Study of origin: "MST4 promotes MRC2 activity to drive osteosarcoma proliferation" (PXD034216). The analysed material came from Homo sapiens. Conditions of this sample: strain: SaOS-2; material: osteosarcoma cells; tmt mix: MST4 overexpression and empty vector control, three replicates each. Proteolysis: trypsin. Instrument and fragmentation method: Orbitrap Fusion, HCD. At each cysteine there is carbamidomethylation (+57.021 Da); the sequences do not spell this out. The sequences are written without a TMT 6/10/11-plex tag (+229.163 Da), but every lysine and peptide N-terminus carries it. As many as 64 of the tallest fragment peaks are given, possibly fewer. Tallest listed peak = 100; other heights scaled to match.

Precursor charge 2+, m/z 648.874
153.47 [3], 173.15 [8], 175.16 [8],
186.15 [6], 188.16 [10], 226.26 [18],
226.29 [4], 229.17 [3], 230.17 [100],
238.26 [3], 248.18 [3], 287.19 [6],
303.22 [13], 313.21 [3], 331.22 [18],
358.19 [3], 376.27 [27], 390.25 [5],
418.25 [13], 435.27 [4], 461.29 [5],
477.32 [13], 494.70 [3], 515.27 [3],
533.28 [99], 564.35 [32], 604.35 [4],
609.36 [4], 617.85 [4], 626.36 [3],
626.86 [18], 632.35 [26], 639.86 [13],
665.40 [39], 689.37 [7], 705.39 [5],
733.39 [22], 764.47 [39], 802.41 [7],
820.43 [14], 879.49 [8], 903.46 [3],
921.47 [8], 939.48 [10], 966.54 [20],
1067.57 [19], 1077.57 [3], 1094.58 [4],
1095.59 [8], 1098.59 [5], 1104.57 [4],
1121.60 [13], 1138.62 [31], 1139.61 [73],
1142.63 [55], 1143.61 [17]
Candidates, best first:
1. TSDVTSTK, probability 0.99
Modifications: only the fixed ones | Formula: C49[13C]8H99N11[15N]2O20 | Monoisotopic mass: 1295.7338 Da | Matched intensity: 59% | Species: Homo sapiens | Measured neutral mass: 1295.733 Da | Order not fixed by the main ion series: none
Annotation: tag ion 230.17, b3 533.28, y5 764.47, y4 665.40, y3 564.35, y1 376.27, b4 632.35, b5 733.39, y7 966.54, b1 331.22, b6 820.43, precursor-H2O++ 639.86, y2 477.32, a1 303.22, b2 418.25, b7 921.47, y6 879.49, b6-H2O 802.41, a5 705.39, a2 390.25, a4 604.35, b7-H2O 903.46, b3-H2O 515.27